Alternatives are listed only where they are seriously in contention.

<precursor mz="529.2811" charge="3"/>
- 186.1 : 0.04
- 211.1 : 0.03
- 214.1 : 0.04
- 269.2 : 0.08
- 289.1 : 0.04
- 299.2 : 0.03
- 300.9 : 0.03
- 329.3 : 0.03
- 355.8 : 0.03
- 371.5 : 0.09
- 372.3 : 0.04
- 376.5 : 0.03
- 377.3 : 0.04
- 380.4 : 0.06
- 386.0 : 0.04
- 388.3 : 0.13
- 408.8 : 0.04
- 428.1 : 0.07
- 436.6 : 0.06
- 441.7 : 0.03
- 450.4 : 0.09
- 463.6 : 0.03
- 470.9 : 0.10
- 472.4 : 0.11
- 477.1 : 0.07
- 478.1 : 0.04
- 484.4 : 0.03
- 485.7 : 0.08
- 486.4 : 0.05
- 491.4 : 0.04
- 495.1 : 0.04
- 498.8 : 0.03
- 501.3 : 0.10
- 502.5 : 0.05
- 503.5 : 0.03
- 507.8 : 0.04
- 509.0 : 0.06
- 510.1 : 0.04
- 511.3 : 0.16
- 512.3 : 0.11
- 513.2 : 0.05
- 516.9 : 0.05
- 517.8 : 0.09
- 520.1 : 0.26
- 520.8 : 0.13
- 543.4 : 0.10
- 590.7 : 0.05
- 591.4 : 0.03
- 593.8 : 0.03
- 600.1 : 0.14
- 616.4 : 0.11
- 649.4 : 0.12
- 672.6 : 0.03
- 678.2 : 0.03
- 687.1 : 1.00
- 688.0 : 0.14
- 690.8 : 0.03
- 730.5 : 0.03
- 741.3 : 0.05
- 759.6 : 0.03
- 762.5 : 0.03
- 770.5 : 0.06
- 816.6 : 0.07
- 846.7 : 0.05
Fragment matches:
m/z 289.1: y2
m/z 388.3: y3
m/z 501.3: y4
m/z 616.4: y5
m/z 687.1: y6
m/z 816.6: y7
m/z 408.8: y7^2
m/z 770.5: b7
m/z 450.4: b8^2
m/z 543.4: b10^2
m/z 600.1: b11^2
m/z 649.4: b12^2
m/z 688.0: y6 isotope
ID: SLRENGIEADIVNR
Posterior probability: 99%
Mods: none; Elemental formula: C65H112N22O24; Calculated mass: 1584.8220 Da; Intensity explained: 43%; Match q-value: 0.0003; Precursor neutral mass: 1584.821 Da

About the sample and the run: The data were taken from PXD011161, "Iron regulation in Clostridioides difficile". Sample source (organism): Clostridioides difficile 050-P50-2011. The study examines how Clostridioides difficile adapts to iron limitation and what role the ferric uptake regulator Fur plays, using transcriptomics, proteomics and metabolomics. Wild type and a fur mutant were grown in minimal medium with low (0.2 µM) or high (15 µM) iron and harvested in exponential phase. Protein digestion was performed with trypsin. Recorded with CID fragmentation (instrument: LTQ Orbitrap Elite). The fragment scans are low resolution (about ±0.5 m/z).